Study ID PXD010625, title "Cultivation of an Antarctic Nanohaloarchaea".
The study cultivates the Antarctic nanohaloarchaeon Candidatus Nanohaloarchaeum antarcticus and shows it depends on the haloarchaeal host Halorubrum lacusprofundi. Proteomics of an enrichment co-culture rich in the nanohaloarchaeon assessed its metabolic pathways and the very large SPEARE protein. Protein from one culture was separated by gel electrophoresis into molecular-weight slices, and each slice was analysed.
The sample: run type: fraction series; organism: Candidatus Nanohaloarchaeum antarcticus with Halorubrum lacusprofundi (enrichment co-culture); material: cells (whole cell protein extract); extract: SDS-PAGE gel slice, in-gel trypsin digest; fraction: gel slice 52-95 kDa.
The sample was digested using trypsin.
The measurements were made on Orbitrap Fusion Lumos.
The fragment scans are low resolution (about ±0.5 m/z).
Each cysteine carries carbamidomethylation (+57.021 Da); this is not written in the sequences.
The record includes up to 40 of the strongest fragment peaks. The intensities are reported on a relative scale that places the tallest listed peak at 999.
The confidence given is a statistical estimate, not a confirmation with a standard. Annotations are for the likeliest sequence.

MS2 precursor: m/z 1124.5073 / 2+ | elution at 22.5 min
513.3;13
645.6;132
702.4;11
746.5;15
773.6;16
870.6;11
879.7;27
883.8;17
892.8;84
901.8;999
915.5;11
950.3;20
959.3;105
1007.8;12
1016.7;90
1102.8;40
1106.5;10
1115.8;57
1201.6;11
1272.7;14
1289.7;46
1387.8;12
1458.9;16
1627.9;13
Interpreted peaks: 746.5 (y7), 1289.7 (y13), 645.6 (y13++), 901.8 (y19++), 892.8 (y19-H2O++), 950.3 (y20-H2O++), 959.3 (b10 or y20++), 1016.7 (y21++ or y10-NH3), 1115.8 (p-H2O++)
Top hit: TDDDPGTAADANATGESGTAVRR
ID confidence: 90%
Mods: none; Molecular formula: C87H142N30O40; Calculated mass: 2247.0000 Da; Intensity explained: 87%; Backbone bonds with an ion: 3 of 22; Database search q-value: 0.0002; Order not fixed by the main ion series: T1-D4, P5-D10, A11-E16, S17-R23